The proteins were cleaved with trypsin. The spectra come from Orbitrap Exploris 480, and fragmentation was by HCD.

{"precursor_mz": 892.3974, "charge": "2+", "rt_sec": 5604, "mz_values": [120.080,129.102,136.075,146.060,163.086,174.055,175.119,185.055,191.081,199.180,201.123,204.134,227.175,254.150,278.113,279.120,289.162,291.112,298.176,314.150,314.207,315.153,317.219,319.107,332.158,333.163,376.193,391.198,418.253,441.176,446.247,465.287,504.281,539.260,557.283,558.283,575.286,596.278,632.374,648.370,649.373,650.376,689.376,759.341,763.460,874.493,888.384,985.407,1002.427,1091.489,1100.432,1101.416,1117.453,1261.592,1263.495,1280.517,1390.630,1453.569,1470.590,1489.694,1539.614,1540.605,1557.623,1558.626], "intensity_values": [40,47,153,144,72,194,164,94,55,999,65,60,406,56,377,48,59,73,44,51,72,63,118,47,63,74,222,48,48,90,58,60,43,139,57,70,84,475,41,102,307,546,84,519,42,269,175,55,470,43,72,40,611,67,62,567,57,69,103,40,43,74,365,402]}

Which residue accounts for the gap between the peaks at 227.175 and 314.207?
Gap 87.032: serine (S), residue mass 87.032.

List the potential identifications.
LISW(kyn)YDNEYGYSNR (very likely)

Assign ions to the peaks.
175.119 (y1 +R) | 289.162 (y2 +N) | 376.193 (y3 +S) | 539.260 (y4 +Y) | 596.278 (y5 +G) | 759.341 (y6 +Y) | 888.384 (y7 +E) | 1002.427 (y8 +N) | 1117.453 (y9 +D) | 1280.517 (y10 +Y) | 1470.590 (y11 +W(kyn)) | 1557.623 (y12 +S) | 227.175 (b2 +LI) | 314.207 (b3 +S) | 504.281 (b4 +W(kyn)) | 985.407 (y8-17) | 1100.432 (y9-17) | 1263.495 (y10-17) | 1453.569 (y11-17) | 1539.614 (y12-18) | 1540.605 (y12-17) | 199.180 (a2) | 201.123 (internal IS) | 278.113 (internal SW(kyn)) | 391.198 (internal ISW(kyn)) | 441.176 (internal SW(kyn)Y) | 136.075 (Imm-Y) | 1558.626 (y12 isotope)

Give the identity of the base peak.
m/z 199.180 is labelled a2, which refers to the first 2 residues (LI), charge 1+, minus CO.

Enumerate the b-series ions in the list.
b2, b3 and b4.